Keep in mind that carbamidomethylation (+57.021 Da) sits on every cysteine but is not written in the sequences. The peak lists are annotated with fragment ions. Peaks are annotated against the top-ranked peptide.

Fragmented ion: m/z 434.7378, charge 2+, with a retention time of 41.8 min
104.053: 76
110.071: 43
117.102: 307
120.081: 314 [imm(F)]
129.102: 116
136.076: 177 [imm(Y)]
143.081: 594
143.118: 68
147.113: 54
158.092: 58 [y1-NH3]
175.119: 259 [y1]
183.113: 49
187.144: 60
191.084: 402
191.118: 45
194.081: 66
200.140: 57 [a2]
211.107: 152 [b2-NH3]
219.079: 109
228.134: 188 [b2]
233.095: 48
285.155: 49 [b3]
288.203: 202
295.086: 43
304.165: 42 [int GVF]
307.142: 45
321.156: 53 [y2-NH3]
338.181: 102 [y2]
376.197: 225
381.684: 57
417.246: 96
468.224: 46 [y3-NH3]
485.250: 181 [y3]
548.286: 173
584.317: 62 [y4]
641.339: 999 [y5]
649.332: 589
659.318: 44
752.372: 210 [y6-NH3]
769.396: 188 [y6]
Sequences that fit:
* VQGVFYR - 99%
PTMs: none; Calculated mass: 867.4603 Da; Matched intensity: 47%; Bonds covered: 6 of 6; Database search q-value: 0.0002; Protein match: acylphosphatase (AXG93_424s1020, A0A176WBP9); Position in protein: 115-121; Organism: Marchantia polymorpha

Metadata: Sample species: Marchantia polymorpha. Sample conditions: run type: fraction series; material: thallus with rhizoids; pooled conditions: Tak-1, Tak-2, Mpfer-1, Mpmri-1; extract: strong cation exchange fractionation; fraction: SCX fraction 8. Proteolytic enzyme: trypsin. Spectra were recorded on Q Exactive Plus using HCD fragmentation.